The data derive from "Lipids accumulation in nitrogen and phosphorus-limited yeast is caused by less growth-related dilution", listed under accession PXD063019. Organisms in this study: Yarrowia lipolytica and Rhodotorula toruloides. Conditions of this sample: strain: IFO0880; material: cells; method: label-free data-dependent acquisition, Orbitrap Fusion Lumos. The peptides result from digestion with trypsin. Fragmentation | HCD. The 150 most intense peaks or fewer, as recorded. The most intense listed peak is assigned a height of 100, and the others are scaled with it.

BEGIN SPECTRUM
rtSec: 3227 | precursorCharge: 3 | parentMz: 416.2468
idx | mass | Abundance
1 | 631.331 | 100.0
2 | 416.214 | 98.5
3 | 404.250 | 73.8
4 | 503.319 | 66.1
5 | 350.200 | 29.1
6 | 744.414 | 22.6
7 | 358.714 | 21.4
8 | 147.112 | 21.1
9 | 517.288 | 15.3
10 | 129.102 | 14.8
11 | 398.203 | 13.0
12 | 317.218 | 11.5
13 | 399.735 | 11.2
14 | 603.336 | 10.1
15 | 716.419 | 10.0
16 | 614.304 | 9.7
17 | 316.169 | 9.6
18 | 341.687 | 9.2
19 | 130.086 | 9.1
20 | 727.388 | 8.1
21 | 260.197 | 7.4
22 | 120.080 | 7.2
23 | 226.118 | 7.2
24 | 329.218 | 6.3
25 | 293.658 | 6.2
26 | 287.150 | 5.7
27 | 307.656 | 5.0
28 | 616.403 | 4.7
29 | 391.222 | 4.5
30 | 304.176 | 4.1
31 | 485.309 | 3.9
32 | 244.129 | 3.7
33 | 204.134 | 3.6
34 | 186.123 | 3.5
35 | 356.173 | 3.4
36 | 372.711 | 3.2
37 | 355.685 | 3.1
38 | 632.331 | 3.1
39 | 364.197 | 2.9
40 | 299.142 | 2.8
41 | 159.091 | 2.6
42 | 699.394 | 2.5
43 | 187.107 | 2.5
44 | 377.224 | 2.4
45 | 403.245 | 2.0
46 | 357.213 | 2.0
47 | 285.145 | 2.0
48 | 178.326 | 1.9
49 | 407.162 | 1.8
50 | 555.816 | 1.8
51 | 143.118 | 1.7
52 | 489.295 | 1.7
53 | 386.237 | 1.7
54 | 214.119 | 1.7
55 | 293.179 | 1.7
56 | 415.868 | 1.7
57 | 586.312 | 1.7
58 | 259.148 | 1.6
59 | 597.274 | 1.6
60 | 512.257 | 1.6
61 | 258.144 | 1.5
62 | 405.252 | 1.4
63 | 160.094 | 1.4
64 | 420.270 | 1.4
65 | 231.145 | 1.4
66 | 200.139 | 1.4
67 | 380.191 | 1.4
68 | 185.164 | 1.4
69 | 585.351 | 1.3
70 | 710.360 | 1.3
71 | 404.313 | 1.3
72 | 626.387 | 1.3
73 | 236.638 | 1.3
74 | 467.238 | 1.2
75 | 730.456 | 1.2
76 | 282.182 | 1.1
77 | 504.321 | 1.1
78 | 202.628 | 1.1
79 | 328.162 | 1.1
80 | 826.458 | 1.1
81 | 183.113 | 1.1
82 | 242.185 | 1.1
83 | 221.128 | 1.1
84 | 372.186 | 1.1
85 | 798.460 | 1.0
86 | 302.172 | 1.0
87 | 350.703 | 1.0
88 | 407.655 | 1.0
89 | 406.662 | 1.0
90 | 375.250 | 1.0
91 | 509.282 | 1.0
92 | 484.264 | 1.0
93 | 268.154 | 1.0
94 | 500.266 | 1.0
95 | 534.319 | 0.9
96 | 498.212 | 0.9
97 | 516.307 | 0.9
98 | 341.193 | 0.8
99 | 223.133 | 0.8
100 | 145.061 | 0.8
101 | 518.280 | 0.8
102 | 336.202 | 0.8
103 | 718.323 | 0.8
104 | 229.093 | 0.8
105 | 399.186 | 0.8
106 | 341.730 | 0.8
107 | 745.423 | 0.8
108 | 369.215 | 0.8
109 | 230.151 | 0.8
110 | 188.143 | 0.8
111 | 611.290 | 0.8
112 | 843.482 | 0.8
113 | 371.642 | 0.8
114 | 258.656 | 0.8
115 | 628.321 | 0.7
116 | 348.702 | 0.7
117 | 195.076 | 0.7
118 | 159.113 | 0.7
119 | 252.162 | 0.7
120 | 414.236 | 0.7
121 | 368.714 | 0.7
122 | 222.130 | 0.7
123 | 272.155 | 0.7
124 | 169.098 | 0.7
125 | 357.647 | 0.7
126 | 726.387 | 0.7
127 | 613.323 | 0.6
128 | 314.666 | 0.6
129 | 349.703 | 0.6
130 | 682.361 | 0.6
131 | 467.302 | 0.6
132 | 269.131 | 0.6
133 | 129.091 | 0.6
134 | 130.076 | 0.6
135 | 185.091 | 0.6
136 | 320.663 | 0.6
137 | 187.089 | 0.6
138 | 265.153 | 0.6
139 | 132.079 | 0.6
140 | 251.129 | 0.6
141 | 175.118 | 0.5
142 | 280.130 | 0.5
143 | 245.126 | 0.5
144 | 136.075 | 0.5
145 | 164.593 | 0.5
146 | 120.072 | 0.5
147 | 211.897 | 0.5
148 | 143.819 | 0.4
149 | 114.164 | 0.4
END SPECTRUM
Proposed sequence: FRVNNLVSGLK
Probability correct: 0.99
Other possibilities: none
PTMs: none; Calculated mass: 1245.7194 Da; Explained intensity: 62%; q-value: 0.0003; Residues the ladder does not order: F1-R2
Peak annotations: y1+ = 147.112, y2+ = 260.197, y3+ = 317.218, y3++ = 159.113, y4+ = 404.250, y4++ = 202.628, y5+ = 503.319, y5++ = 252.162, y6+ = 616.403, b2+ = 304.176, b3+ = 403.245, b4+ = 517.288, b4++ = 259.148, b5+ = 631.331, b5++ = 316.169, b6+ = 744.414, b6++ = 372.711, b7+ = 843.482, y1-H2O+ = 129.102, y1-NH3+ = 130.086, y2-H2O+ = 242.185, y4-H2O+ = 386.237, y5-H2O+ = 485.309, y7-NH3++ = 357.213, y8-NH3++ = 414.236, b2-NH3+ = 287.150, b4-NH3+ = 500.266, b5-H2O+ = 613.323, b5-NH3+ = 614.304, b5-NH3++ = 307.656, b6-NH3+ = 727.388, b6-NH3++ = 364.197, b7-NH3+ = 826.458, a3+ = 375.250, a4+ = 489.295, a5+ = 603.336, a6+ = 716.419, SG internal = 145.061, VS-H2O internal = 169.098, VN-CO internal = 186.123, VS internal = 187.107, VN internal = 214.119, VSG-H2O internal = 226.118, NN internal = 229.093, VSG internal = 244.129, SGL internal = 258.144, VNN internal = 328.162, RVNN internal = 484.264, Imm-F = 120.080, y4+ isotope = 405.252, y5+ isotope = 504.321, b5+ isotope = 632.331, b6+ isotope = 745.423